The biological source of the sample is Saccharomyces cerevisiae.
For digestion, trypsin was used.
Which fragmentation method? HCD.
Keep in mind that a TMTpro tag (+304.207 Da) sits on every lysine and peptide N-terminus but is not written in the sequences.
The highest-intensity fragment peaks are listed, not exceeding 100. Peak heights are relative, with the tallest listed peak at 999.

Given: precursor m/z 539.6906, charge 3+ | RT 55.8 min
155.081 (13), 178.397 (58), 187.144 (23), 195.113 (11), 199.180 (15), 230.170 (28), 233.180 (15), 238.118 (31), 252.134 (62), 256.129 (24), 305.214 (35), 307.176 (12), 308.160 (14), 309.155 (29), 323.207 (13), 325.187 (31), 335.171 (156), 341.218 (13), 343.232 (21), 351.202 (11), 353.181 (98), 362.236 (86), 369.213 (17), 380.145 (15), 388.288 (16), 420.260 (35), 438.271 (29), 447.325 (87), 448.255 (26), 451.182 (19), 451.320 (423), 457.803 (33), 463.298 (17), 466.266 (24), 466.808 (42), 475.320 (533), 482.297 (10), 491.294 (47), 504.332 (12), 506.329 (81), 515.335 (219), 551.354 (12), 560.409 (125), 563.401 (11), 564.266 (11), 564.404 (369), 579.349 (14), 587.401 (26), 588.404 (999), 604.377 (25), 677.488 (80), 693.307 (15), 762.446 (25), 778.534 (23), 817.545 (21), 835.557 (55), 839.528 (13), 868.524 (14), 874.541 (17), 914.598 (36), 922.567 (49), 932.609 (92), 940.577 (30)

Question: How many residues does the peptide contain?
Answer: Number of residues: 10.

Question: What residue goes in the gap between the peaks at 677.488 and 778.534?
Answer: The spacing of 101.046 matches threonine (T), whose residue mass is 101.048.

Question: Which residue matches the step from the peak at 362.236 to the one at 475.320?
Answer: Gap: 113.084 | Match: leucine or isoleucine (L/I) | Residue mass: 113.084

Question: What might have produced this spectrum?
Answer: GLIPPGTLLK - near certain

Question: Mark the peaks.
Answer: 155.08 = internal PG, 195.11 = internal PP, 238.12 = internal PGT-H2O, 252.13 = internal PPG, 256.13 = internal PGT, 305.21 = whole tag, 353.18 = internal PPGT, 362.24 = b1, 369.21 = internal PGTL, 447.33 = a2, 451.32 = y1, 457.80 = y6-H2O^2, 466.27 = internal PPGTL, 466.81 = y6^2, 475.32 = b2, 482.30 = internal PGTLL, 506.33 = y7-H2O^2, 515.34 = y7^2, 560.41 = a3, 564.40 = y2, 579.35 = internal PPGTLL, 588.40 = b3, 677.49 = y3, 778.53 = y4, 817.55 = y5-H2O, 835.56 = y5, 839.53 = b6, 914.60 = y6-H2O, 922.57 = b7-H2O, 932.61 = y6, 940.58 = b7

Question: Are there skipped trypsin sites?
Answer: It has none.

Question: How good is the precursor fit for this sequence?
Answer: Calculated m/z 539.6913 implies an error of -1.4 ppm.

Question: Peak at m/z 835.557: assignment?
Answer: m/z 835.557 is due to y5, that is, the last 5 residues (GTLLK), charge 1+.

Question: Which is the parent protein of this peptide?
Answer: Large ribosomal subunit protein uL3m (MRPL9, P31334), residues 147 to 156.